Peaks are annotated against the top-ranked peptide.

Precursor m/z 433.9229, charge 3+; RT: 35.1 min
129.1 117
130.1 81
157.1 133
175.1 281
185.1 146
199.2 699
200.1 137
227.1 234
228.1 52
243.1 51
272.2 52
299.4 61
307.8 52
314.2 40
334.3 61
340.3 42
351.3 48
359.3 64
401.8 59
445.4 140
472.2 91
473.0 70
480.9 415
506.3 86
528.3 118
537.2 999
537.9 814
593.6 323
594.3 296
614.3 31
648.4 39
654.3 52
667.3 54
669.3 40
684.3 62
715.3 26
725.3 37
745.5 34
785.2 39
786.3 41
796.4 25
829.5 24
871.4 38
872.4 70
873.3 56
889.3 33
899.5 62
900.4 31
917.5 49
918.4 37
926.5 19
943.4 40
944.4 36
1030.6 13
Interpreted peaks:
175.1	y1
614.3	y4
307.8	y4^2+
351.3	y5^2+
401.8	y6^2+
889.3	y7
445.4	y7^2+
480.9	y8^2+
537.2	y9^2+
593.6	y10^2+
227.1	b2
340.3	b3
157.1	y1-H2O
314.2	y2-NH3
528.3	y9-H2O^2+
199.2	a2
472.2	y8-H2O^2+ or y8-NH3^2+
Best hit: LILASTSPWRR, confident, 99%
Mods: none
Elemental formula: C59H98N18O15
Theoretical neutral mass: 1298.7459 Da
Precursor error: +0.7 ppm
Explained intensity: 55%
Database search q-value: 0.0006
Order taken from the database: P8-R10

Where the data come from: The enzyme used for digestion was trypsin. The spectra come from Orbitrap Fusion, and fragmentation was by HCD. Low-resolution MS/MS; allow 0.5 m/z on fragment masses.